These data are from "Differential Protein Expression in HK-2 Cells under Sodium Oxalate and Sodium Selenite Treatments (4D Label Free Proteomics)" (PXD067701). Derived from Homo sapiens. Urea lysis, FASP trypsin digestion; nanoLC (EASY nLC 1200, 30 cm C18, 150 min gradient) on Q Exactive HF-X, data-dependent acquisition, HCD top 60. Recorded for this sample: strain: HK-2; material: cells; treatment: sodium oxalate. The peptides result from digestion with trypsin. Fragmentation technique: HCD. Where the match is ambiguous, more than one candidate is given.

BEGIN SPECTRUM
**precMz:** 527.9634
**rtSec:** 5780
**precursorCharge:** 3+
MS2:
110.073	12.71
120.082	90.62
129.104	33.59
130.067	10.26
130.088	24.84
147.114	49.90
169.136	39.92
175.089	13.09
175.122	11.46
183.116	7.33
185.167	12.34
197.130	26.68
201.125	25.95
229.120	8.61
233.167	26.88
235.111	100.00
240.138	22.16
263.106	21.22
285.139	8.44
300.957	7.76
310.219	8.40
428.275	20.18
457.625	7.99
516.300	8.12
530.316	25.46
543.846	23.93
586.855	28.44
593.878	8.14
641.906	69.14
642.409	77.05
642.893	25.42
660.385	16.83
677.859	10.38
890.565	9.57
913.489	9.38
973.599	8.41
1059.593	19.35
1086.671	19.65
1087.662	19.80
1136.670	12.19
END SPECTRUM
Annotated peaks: {"y1": 147.114, "y10": 1059.593, "y10^2+": 530.316, "y11^2+": 586.855, "y12^2+": 660.385, "b2": 263.106, "y1-H2O": 129.104, "y1-NH3": 130.088, "a2": 235.111, "imm F": 120.082}
ID: DFFLGASLKDEVLK [80%]
Measured neutral mass: 1580.868 Da